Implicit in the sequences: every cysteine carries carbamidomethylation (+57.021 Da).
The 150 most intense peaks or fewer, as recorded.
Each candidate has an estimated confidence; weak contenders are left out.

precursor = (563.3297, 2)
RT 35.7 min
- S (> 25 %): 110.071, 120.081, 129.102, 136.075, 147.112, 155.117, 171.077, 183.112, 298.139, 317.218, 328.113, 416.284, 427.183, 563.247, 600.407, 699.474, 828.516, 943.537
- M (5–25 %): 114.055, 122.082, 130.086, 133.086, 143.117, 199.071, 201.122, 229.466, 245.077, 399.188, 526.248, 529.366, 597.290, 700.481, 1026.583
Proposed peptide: [Delta:H(2)C(2)]-VGDEVAIVGIK - 85%
Error: +0.6 ppm
Intensity explained: 68%
Bonds covered: 8 of 10
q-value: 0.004
Measured neutral mass: 1124.645 Da
Residues whose order the peaks leave open: V1-G2, G9-I10
Ion assignments:
m/z 600.41: y6
m/z 427.18: b4
m/z 183.11: b2
m/z 155.12: a2
m/z 147.11: y1
m/z 129.10: y1-H2O
m/z 298.14: b3
m/z 699.47: y7
m/z 828.52: y8
m/z 317.22: y3
m/z 943.54: y9
m/z 416.28: y4
m/z 597.29: b6
m/z 529.37: y5
m/z 526.25: b5
m/z 399.19: a4
m/z 130.09: y1-NH3
m/z 700.48: y7 M+1
m/z 245.08: int(DE)

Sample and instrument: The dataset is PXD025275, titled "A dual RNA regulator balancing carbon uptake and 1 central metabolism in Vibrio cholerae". The material is from Vibrio cholerae O1 biovar El Tor str. N16961. Experimental condition: material: cell lysate immunoprecipitate; genotype: wild type with SPA-tagged vcdP over-expression plasmid; treatment: anti-FLAG pull-down; medium: LB; time: mid-log phase. Proteolytic enzyme: trypsin. The instrument in this experiment was Q Exactive Plus; ions were fragmented by HCD.